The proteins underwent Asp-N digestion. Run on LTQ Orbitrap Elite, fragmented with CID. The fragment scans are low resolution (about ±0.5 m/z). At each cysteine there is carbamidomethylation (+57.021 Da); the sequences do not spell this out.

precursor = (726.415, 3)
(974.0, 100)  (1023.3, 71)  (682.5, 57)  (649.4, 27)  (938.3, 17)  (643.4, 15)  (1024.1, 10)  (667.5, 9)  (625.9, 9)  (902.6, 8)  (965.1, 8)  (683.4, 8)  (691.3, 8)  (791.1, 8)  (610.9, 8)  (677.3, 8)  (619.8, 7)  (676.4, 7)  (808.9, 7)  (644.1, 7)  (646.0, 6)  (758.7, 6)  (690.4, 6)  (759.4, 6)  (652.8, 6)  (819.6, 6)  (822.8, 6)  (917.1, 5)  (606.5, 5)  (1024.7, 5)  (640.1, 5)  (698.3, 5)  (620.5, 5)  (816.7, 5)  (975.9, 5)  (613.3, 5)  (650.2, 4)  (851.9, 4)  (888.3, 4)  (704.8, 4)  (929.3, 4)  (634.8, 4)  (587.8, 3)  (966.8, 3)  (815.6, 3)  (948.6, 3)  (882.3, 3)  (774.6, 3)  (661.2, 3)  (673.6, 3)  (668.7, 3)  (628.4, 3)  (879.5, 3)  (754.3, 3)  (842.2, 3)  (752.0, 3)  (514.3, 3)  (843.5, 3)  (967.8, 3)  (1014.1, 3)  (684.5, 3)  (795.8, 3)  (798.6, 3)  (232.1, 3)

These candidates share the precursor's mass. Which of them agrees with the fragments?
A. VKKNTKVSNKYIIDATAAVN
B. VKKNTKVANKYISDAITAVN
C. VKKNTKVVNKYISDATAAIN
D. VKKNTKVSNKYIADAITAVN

A, i.e. VKKNTKVSNKYIIDATAAVN. b and y ions matched: 14 for A, 8 for B, 6 for C and 10 for D.

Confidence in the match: secure, 99%
Labelled peaks: y2 at 232.1, b17+++ at 625.9, y7-H2O at 643.4, b18+++ at 649.4, y7 at 661.2, b19+++ at 682.5, y13++ at 690.4, b7 at 798.6, b16++ or y17-H2O++ at 902.6, b17++ at 938.3, b18++ at 974.0, b19++ at 1023.3